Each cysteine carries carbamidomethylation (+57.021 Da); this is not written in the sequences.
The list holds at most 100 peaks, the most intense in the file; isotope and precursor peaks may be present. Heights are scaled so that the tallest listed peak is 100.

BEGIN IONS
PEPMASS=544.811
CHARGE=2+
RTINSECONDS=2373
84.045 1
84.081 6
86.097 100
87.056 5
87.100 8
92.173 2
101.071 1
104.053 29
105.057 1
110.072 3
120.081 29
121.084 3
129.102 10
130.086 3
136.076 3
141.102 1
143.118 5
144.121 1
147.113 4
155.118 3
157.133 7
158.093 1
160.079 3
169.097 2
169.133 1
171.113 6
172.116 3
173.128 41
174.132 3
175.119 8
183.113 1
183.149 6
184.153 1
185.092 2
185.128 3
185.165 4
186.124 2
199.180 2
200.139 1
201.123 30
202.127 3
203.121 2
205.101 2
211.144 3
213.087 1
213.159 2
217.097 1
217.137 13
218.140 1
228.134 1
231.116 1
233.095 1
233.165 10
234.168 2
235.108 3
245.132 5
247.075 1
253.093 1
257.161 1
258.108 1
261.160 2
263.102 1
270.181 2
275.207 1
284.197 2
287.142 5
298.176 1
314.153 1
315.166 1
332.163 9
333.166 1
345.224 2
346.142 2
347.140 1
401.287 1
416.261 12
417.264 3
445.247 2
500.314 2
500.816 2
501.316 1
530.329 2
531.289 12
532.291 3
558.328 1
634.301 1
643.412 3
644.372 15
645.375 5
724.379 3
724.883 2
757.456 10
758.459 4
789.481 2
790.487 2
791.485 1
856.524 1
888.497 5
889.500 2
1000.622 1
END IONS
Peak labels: 86.10 is L/I immonium, 87.10 is L/I immonium isotope, 104.05 is M immonium, 105.06 is M immonium isotope, 143.12 is internal AV-28, 144.12 is internal AV-28 isotope, 158.09 is y1-17, 171.11 is internal AV, 173.13 is a2, 174.13 is a2 isotope, 175.12 is y1, 183.11 is b2-18, 201.12 is b2, 202.13 is b2 isotope, 217.14 is internal LM-28, 218.14 is internal LM-28 isotope, 245.13 is internal LM, 257.16 is y2-17, 258.11 is internal DAA, 314.15 is b3-18, 332.16 is b3, 333.17 is b3 isotope, 345.22 is y3, 416.26 is y4, 417.26 is y4 isotope, 445.25 is b4, 531.29 is y5, 532.29 is y5 isotope, 558.33 is b5, 644.37 is y6, 645.38 is y6 isotope, 757.46 is y7, 758.46 is y7 isotope, 888.50 is y8, 889.50 is y8 isotope
Call: SLMLIDAAVR
Reliability: secure
PTMs: none; Chemical formula: C47H85N13O14S; Monoisotopic mass: 1087.6060 Da; Share of listed intensity explained: 65%; Bonds covered: 7 of 9; Taxon: Aliivibrio salmonicida; Precursor neutral mass: 1087.607 Da; Order taken from the database: S1-L2, A8-V9

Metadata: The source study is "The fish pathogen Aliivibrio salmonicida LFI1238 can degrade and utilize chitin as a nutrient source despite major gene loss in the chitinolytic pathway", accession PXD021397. Organism of origin: Aliivibrio salmonicida LFI1238. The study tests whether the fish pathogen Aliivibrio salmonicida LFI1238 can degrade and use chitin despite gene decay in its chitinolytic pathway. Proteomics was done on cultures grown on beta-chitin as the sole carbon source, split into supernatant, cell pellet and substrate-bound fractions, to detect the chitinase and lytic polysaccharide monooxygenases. Sample conditions: strain: LFI1238; medium: minimal medium with 1% beta-chitin as sole carbon source; time: mid-exponential phase. The sample was digested using trypsin. Measured on Q Exactive (HCD).